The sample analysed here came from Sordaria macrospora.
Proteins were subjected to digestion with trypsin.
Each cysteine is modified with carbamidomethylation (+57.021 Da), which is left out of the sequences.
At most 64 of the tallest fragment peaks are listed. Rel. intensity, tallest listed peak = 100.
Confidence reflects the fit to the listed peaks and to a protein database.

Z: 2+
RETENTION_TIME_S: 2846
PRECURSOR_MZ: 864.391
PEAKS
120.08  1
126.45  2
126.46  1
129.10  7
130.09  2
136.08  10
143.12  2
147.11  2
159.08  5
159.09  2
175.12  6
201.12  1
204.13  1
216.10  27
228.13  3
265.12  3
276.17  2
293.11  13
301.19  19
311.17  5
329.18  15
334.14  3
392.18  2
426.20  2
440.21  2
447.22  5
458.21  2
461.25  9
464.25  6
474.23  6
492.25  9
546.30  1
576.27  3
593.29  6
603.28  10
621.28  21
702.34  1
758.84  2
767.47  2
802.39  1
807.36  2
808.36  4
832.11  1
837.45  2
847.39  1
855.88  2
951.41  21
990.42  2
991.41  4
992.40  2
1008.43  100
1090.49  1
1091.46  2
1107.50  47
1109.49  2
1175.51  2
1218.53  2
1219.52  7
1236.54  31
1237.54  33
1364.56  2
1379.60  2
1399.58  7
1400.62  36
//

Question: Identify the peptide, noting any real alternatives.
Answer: TGGLYEVGSGWCGQTR 99%

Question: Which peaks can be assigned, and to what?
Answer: imm Y 136.08, b2 159.08, imm W 159.09, y1 175.12, b3 216.10, int GGL 228.13, int YE-CO 265.12, y2 276.17, int YE 293.11, a4 301.19, b4-H2O 311.17, b4 329.18, int YEV 392.18, y4 461.25, a5 464.25, b5-H2O 474.23, b5 492.25, a6 593.29, b6-H2O 603.28, b6 621.28, b7-H2O 702.34, y6 807.36, prec-NH3^2 855.88, y8 951.41, y9-H2O 990.42, y9-NH3 991.41, y9 1008.43, b11 1107.50, y11-H2O 1218.53, y11-NH3 1219.52, y11 1236.54, y11 13C 1237.54